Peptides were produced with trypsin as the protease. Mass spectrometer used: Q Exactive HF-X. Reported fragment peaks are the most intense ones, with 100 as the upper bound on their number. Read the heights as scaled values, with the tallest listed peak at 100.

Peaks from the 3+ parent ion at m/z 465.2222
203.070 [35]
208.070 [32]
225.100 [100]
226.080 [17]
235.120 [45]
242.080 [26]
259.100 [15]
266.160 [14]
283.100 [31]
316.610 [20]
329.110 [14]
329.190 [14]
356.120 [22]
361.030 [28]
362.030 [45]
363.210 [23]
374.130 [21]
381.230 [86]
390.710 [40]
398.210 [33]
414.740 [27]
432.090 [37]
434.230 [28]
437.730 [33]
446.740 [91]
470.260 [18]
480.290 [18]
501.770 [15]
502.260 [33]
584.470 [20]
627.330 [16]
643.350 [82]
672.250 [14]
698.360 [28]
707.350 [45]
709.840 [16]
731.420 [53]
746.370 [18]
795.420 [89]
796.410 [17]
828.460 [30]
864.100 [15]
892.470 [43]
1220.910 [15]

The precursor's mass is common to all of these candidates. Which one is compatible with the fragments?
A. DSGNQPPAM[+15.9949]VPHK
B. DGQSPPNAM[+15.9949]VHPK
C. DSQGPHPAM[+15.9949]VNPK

A (DSGNQPPAM[+15.9949]VPHK). Number of matched b and y ions: 10 for A, 4 for B and 1 for C.

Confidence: 99%
Marked peaks: 381.230 y3 | 480.290 y4 | 627.330 y5 | 698.360 y6 | 795.420 y7 | 398.210 y7(2+) | 892.470 y8 | 446.740 y8(2+) | 203.070 b2 | 374.130 b4 | 266.160 y2-H2O | 731.420 y7-CH4SO | 414.740 y8-CH4SO(2+) | 502.260 y9-NH3(2+) | 242.080 b3-H2O | 356.120 b4-H2O